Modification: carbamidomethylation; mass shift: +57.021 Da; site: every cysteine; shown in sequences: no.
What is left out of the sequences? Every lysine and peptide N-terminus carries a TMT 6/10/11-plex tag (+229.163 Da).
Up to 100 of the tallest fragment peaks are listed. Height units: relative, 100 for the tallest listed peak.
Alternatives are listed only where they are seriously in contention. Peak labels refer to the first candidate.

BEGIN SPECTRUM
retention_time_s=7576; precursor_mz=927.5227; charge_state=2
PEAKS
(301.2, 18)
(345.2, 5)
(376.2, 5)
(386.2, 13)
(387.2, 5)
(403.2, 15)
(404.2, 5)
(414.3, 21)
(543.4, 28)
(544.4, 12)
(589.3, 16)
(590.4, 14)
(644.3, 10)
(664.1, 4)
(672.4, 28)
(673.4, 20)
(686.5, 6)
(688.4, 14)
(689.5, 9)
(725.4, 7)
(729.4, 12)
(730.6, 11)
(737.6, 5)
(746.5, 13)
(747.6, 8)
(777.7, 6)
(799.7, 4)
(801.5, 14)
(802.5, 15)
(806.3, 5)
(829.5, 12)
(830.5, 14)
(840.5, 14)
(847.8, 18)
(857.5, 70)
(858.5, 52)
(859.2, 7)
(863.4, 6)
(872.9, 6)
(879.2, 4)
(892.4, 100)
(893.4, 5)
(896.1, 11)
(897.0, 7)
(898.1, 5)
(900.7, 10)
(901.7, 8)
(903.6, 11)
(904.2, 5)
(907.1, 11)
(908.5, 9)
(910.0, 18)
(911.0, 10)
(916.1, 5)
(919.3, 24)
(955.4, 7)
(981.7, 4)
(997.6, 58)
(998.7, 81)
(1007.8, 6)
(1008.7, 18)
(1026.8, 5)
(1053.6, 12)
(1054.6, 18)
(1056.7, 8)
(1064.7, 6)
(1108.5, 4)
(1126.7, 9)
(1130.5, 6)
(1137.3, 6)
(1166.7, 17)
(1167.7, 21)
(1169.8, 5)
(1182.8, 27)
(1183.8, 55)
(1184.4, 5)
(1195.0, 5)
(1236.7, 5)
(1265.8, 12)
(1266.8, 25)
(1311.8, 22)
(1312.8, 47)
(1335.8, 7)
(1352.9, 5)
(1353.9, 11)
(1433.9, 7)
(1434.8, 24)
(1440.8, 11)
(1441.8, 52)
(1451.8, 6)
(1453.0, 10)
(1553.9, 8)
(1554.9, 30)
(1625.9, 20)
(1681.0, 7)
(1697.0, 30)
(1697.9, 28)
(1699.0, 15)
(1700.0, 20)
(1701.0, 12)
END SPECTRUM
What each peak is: 403.2 [y3 +PMR]; 589.3 [y5 +SV]; 688.4 [y6 +V]; 801.5 [y7 +L]; 900.7 [y8 +V]; 997.6 [y9 +P]; 1182.8 [y11 +GQ]; 1311.8 [y12 +E]; 1440.8 [y13 +E]; 1553.9 [y14 +I]; 777.7 [y14^2+]; 301.2 [b1 +A]; 414.3 [b2 +I]; 543.4 [b3 +E]; 672.4 [b4 +E]; 729.4 [b5 +G]; 857.5 [b6 +Q]; 1053.6 [b8 +PV]; 1166.7 [b9 +L]; 1265.8 [b10 +V]; 1352.9 [b11 +S]; 1451.8 [b12 +V]; 840.5 [b6-17]; 1335.8 [b11-17]; 1433.9 [b12-18]; 1434.8 [b12-17]; 644.3 [a4]; 829.5 [a6]; 386.2 [y3-17 or a2]; 404.2 [y3 isotope]; 544.4 [b3 isotope]
Assignment: AIEEGQPVLVSVPMR
Posterior probability: 0.99
Chemical formula: C79[13C]4H141N20[15N]O24S
Monoisotopic mass: 1853.0284 Da
Mass error: +1.3 ppm
Intensity explained: 34%
Cleavages seen: 12 of 14
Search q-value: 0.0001
Taxon: Homo sapiens
Neutral mass: 1853.031 Da
Order not fixed by the main ion series: P13-R15

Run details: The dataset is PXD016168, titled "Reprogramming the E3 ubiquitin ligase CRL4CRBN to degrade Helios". organism=Homo sapiens. Recorded for this sample: run type: fraction series; strain: Jurkat; material: cells; health: T-cell acute lymphoblastic leukemia cell line; time: 4 hours; tmt channels: vehicle (DMSO) x3, ALV1 1 µM, ALV2 1 µM; fraction: 8. The proteins had been digested by trypsin. MS2 spectra: CID, acquired on Orbitrap Fusion Lumos. Fragment m/z values are accurate only to about 0.5.